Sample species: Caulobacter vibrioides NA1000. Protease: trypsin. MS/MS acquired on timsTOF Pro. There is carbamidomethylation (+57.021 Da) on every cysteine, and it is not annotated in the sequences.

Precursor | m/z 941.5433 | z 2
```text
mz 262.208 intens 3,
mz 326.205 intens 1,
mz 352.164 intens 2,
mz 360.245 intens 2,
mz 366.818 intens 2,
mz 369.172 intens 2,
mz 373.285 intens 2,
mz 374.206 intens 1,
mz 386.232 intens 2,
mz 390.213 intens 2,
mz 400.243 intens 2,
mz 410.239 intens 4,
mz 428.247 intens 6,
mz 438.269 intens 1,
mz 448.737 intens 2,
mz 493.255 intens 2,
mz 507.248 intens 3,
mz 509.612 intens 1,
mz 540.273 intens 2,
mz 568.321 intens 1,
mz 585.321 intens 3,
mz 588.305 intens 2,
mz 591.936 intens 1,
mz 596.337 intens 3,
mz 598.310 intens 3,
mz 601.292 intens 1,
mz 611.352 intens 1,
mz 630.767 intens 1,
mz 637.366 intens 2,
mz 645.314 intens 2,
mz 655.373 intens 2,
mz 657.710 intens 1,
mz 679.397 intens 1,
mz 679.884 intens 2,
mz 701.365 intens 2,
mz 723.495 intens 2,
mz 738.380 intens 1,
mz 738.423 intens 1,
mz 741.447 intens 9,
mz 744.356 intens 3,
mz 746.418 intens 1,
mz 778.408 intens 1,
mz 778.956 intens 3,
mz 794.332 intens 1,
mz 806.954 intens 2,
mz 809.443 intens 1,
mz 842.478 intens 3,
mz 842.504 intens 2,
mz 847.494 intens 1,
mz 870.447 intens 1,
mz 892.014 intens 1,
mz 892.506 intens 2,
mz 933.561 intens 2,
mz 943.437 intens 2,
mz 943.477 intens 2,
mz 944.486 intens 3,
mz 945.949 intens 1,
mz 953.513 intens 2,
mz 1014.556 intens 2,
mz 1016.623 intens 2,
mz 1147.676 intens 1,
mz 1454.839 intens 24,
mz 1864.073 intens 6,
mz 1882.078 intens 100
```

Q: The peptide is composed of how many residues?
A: 20 residues in total.

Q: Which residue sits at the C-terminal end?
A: It is lysine (K).

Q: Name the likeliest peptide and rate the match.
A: VVAGTPAAAAGFKPGDVILK
Assignment confidence: 0.99

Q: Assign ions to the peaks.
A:
- p, 1882.078
- y15, 1454.839
- y7, 741.447
- b5, 428.247
- b5-H2O, 410.239
- b7, 596.337
- y18++, 842.478
- y3, 373.285
- y17++, 806.954
- y9, 1016.623
- y19++, 892.014
- b10, 809.443
- y14++, 679.397
- b9, 738.423